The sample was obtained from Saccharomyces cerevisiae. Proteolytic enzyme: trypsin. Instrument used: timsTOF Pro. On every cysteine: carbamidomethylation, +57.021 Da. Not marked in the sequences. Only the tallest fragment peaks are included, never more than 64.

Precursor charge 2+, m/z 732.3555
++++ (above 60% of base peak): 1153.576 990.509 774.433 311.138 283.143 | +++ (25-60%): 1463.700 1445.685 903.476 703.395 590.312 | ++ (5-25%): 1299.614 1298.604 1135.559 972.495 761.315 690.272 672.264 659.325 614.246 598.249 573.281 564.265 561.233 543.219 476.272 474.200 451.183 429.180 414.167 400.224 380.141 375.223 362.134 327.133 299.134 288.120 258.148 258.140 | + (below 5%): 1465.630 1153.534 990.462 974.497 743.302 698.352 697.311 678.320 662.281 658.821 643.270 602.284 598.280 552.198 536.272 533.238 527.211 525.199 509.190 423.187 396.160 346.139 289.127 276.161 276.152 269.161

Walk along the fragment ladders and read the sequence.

Taking the precursor at m/z 732.3555 with its charge of 2+, we get a neutral mass of 1462.696 Da.

y ladder, starting at 19.018 for water plus a proton, read from the C-terminus:
y2 276.152: +257.134 = a gap that could be A + W, or E + K, or R + T
y3 375.223: +99.071 = V
y4 476.272: +101.049 = T
y5 590.312: +114.040 = N
y6 703.395: +113.083 = L/I
y7 774.433: +71.038 = A
y8 903.476: +129.043 = E
y9 990.509: +87.033 = S
y10 1153.576: +163.067 = Y
Last y ion to MH+: 310.13 = a gap that could be F + Y

b ladder, starting at 1.007 for a proton, read from the N-terminus:
b2 311.138: +310.131 = a gap that could be F + Y
b3 474.200: +163.062 = Y
b4 561.233: +87.033 = S
b5 690.272: +129.039 = E
b6 761.315: +71.043 = A

Together the steps give [310.131]YSEALNTV[257.134], with each open stretch written as its mass. L is written for L/I.

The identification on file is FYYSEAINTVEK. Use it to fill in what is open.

- FY: calculated 310.132, observed 310.131
- EK: calculated 257.138, observed 257.134
The whole peptide comes to 1462.698 Da, against 1462.696 measured.

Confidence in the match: almost certain, 99%
Peak labels: y2-18 (258.15) | y2 (276.15) | a2 (283.14) | SEA internal (288.12) | b2 (311.14) | YY internal (327.13) | y3 (375.22) | YYS internal (414.17) | YSEA internal (451.18) | b3 (474.20) | y4 (476.27) | a4 (533.24) | b4-18 (543.22) | b4 (561.23) | y5-17 (573.28) | y5 (590.31) | y11^2 (658.82) | a5 (662.28) | b5-18 (672.26) | b5 (690.27) | y6 (703.40) | b6-18 (743.30) | b6 (761.32) | y7 (774.43) | y8 (903.48) | y9-18 (972.50) | y9 (990.51) | y10-18 (1135.56) | y10 (1153.58) | y11-18 (1298.60) | y11-18 isotope (1299.61) | precursor (1463.70)